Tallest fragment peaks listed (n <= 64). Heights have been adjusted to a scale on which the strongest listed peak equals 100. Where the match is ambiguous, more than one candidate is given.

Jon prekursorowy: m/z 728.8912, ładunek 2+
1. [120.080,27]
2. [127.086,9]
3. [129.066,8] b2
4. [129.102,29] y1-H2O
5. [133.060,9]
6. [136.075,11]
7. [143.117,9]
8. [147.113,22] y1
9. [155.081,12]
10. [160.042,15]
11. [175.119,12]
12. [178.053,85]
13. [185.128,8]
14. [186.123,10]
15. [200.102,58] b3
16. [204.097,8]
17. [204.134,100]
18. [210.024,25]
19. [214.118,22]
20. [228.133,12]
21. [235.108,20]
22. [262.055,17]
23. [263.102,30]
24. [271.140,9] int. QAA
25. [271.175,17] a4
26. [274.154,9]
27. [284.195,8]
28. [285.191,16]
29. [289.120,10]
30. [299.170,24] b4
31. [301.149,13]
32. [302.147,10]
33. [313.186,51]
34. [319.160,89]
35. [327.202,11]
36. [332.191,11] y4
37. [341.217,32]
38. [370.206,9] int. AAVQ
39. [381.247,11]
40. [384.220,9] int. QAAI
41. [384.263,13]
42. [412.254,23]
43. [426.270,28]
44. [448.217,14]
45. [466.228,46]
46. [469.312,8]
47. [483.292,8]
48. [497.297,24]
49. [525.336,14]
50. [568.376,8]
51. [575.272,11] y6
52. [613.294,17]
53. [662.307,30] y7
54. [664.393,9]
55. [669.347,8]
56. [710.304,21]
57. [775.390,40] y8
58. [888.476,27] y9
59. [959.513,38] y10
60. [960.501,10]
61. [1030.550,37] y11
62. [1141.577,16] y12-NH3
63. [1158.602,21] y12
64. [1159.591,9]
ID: GAAVQAAILSNEGGAK
Probability: 95%
PTMs: none; Theoretical neutral mass: 1455.7682 Da; Mass error: -0.2 ppm; Explained intensity: 30%; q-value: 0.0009; Measured neutral mass: 1455.768 Da; Peptide ends: one end was not made by the enzyme

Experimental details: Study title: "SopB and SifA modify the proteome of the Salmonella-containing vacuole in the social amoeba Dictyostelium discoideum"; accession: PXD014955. The study covers Dictyostelium discoideum and Salmonella enterica subsp. enterica serovar Typhimurium str. 14028S. The sample: fraction: gel slice 4. Enzyme: trypsin. Instrument: Q Exactive; fragmentation: HCD.